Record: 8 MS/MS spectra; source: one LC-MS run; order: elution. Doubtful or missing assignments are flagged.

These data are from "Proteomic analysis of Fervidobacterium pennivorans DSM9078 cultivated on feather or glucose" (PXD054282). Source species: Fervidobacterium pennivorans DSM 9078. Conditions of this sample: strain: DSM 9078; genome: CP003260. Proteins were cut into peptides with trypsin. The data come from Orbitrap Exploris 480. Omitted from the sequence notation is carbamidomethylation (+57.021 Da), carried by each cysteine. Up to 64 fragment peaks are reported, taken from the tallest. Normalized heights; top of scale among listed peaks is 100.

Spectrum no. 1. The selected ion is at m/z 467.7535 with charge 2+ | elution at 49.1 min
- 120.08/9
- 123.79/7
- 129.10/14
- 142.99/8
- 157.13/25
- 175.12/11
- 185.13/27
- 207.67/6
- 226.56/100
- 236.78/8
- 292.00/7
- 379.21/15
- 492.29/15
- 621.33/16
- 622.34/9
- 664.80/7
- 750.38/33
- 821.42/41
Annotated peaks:
175.12: y1
379.21: y3
492.29: y4
621.33: y5
750.38: y6
821.42: y7
185.13: b2
157.13: a2
120.08: F immonium
Plausible peptides:
  IAEELGFR (0.99)
Precursor error: +0.5 ppm | Share of listed intensity explained: 54% | Source protein: Dipeptidase, putative (Ferpe_1227, H9UCS2) | Order not shown by the fragments: G6-F7

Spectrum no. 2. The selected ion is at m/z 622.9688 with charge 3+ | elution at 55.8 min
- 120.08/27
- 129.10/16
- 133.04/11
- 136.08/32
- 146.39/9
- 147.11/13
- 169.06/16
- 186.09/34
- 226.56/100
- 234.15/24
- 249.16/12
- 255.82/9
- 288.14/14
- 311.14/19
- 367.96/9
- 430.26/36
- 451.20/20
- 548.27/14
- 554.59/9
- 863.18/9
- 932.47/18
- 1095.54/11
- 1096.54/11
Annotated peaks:
147.11: y1
234.15: y2
430.26: y4
932.47: y9
1095.54: y10
548.27: y10²⁺
186.09: b2
129.10: y1-H2O
169.06: b2-NH3
311.14: int(FY)
120.08: F immonium
136.08: Y immonium
1096.54: y10 13C
Plausible peptides:
  ANFYIYYSDKGDPVSK (0.90)
Precursor error: +0.5 ppm | Share of listed intensity explained: 57% | Source protein: Polymerase/histidinol phosphatase N-terminal domain-containing protein (Ferpe_0423, H9UAM0) | Order not shown by the fragments: A1-N2, F3-Y6, S8-D12, P13-V14

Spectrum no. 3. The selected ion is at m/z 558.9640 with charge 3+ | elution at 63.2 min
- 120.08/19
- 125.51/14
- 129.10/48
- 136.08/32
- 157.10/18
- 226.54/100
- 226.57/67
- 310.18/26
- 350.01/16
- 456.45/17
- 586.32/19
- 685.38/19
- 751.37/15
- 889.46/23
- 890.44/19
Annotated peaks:
310.18: y2
889.46: y7
157.10: b2
586.32: b6
685.38: b7
129.10: a2
136.08: Y immonium
Plausible peptides:
  VGDKVSVTGVM[Oxidation]YLYK (0.90)
Precursor error: +0.2 ppm | Share of listed intensity explained: 41% | Source protein: Nucleotide-binding protein (Ferpe_2002, H9UEV7) | Order not shown by the fragments: V1-G2, D3-S6, G9-L13, Y14-K15

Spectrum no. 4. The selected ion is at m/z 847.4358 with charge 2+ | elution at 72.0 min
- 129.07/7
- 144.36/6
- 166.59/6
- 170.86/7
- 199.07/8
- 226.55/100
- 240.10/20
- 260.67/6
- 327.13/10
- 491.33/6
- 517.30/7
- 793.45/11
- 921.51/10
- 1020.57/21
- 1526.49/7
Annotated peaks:
517.30: y4
793.45: y6
921.51: y7
1020.57: y8
240.10: b2-H2O
327.13: b3-H2O
Plausible peptides:
  EQSSEIVQYIQLEK (0.90)
Precursor error: +0.0 ppm | Share of listed intensity explained: 34% | Source protein: PDZ domain-containing protein (Ferpe_0387, H9UAI4) | Order not shown by the fragments: E1-I6, Y9-I10, Q11-K14

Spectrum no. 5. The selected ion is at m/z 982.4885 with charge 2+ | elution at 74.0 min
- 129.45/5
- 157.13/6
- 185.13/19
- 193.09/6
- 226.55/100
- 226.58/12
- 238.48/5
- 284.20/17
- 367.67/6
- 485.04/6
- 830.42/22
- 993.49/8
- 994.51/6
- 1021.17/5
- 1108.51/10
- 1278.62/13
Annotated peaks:
830.42: y7
993.49: y8
1108.51: y9
1278.62: y11
185.13: b2
284.20: b3
157.13: a2
Plausible peptides:
  AIVLCEGLDYPQDTIEK (0.90)
Precursor error: +0.8 ppm | Share of listed intensity explained: 39% | Source protein: DRTGG domain-containing protein (Ferpe_1006, H9UC72) | Order not shown by the fragments: A1-I2, L4-E6, G7-L8, P11-K17

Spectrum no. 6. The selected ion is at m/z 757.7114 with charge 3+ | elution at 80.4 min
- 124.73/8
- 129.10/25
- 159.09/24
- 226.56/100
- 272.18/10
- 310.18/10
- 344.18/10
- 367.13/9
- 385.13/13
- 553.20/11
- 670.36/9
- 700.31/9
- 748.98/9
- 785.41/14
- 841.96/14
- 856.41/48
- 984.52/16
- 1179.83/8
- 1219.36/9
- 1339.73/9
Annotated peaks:
310.18: y2
856.41: y7
984.52: y8
1339.73: y11
670.36: y11²⁺
841.96: y14²⁺
785.41: b14²⁺
129.10: y1-H2O
385.13: b4-H2O
344.18: int(ITE)
159.09: W immonium
Plausible peptides:
  EGDTWITELELKPGTYQYK (0.90)
Precursor error: +0.7 ppm | Share of listed intensity explained: 52% | Source protein: CBM20 domain-containing protein (Ferpe_1782, H9UE92) | Order not shown by the fragments: E1-W5, I6-E8, L9-L11, P13-G14, T15-Q17, Y18-K19

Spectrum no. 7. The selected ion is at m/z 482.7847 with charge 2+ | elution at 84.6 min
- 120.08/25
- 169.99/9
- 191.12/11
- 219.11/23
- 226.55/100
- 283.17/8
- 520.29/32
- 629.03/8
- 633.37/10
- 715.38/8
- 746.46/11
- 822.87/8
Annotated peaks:
520.29: y4
633.37: y5
746.46: y6
219.11: b2
191.12: a2
120.08: F immonium
Plausible peptides:
  FALLPFTR (0.90)
Precursor error: +0.7 ppm | Share of listed intensity explained: 44% | Source protein: phosphoribosylamine--glycine ligase (Ferpe_1968, H9UES3) | Order not shown by the fragments: F1-A2, P5-R8

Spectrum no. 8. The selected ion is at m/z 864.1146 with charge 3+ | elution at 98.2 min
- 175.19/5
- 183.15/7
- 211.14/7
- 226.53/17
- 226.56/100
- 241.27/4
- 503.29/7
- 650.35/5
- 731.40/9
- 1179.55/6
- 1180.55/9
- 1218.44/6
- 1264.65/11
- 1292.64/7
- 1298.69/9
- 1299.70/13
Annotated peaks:
503.29: y5
731.40: y7
1298.69: y12
1179.55: b11
1292.64: b12
1299.70: y12 13C
Plausible peptides:
  NRFDISQFGGGLPLEEVIDTGVAR (0.60)